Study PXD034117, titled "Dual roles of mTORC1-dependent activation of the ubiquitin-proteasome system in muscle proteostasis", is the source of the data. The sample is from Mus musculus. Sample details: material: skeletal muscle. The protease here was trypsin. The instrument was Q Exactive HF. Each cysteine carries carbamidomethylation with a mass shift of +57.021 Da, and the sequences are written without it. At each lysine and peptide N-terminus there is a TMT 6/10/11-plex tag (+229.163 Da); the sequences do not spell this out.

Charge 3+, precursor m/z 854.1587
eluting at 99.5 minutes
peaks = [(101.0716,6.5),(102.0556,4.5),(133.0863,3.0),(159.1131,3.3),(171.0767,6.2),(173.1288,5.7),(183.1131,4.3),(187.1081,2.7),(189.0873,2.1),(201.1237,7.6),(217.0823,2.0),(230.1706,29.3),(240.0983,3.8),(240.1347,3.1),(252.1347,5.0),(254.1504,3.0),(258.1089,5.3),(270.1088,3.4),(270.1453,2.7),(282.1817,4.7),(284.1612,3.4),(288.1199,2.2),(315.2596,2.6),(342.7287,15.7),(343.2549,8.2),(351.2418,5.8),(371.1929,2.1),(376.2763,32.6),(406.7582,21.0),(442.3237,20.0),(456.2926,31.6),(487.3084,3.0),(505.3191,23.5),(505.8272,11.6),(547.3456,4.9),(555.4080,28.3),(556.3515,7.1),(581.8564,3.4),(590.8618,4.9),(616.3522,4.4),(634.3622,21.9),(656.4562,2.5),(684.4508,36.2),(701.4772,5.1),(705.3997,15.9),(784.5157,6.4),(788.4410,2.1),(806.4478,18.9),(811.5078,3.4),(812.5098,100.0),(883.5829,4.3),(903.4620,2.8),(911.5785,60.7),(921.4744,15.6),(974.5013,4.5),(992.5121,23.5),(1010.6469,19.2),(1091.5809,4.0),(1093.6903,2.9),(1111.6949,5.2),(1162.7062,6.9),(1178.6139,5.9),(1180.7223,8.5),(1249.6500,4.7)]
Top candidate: LVLEQVVTSIASVADTAEEK
P(correct): 99%
Molecular formula: C107[13C]8H196N24[15N]2O38; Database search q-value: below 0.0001; Neutral mass: 2559.454 Da; Stretches of unproven order: S9-I10
Peak labels:
- 101.0716: imm. Q
- 102.0556: imm. E
- 159.1131: internal SV-CO
- 171.0767: internal TS-H2O
- 173.1288: internal VT-CO
- 183.1131: internal VT-H2O
- 187.1081: internal SV
- 189.0873: internal TS
- 201.1237: internal VT
- 217.0823: internal DT
- 230.1706: intact tag
- 240.0983: internal EQ-H2O
- 258.1089: internal EQ
- 270.1088: internal ADT-H2O
- 288.1199: internal ADT
- 315.2596: a1
- 343.2549: b1
- 371.1929: internal LEQ
- 376.2763: y1
- 442.3237: b2
- 487.3084: y2-H2O
- 505.3191: y2
- 555.4080: b3
- 616.3522: y3-H2O
- 634.3622: y3
- 656.4562: a4
- 684.4508: b4
- 705.3997: y4
- 784.5157: a5
- 788.4410: y5-H2O
- 806.4478: y5
- 812.5098: b5
- 883.5829: a6
- 903.4620: y6-H2O
- 911.5785: b6
- 921.4744: y6
- 974.5013: y7-H2O
- 992.5121: y7
- 1010.6469: b7
- 1091.5809: y8
- 1093.6903: b8-H2O
- 1111.6949: b8
- 1178.6139: y9
- 1180.7223: b9-H2O
- 1249.6500: y10